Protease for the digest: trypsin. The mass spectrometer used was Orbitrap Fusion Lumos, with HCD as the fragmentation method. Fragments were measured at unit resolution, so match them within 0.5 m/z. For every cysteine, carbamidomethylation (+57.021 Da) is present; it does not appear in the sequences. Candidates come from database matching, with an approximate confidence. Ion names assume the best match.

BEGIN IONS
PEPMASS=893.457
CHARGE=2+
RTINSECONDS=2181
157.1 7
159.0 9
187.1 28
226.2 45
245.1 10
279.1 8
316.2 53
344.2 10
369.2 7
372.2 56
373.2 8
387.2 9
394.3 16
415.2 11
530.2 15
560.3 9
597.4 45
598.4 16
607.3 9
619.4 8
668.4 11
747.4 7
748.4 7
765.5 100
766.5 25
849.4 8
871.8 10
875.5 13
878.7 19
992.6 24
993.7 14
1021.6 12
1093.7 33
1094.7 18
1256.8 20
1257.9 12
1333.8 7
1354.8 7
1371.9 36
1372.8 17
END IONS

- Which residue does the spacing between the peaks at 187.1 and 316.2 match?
  They sit 129.1 apart, and that matches glutamate (E) (residue mass 129.0).

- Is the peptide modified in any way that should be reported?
  No reportable modification.

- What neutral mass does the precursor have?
  Taking the proton mass 1.00728 off the m/z and then multiplying by 2 gives 1784.899 Da.

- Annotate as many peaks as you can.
  y(3) = 372.2, y(5) = 597.4, y(6) = 668.4, y(7) = 765.5, y(8) = 878.7, y(9) = 992.6, y(10) = 1093.7, y(11) = 1256.8, y(12) = 1371.9, b(2) = 187.1, b(3) = 316.2, b(4) = 415.2, b(5) = 530.2, b(9) = 1021.6, y(12)-NH3 = 1354.8, a(2) = 159.0, a(4) = 387.2, y(3) 13C = 373.2, y(5) 13C = 598.4, y(7) 13C = 766.5, y(9) 13C = 993.7, y(10) 13C = 1094.7, y(11) 13C = 1257.9, y(12) 13C = 1372.8

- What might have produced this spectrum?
  ADEVDYTNLPAPKPQK - almost certain, 99%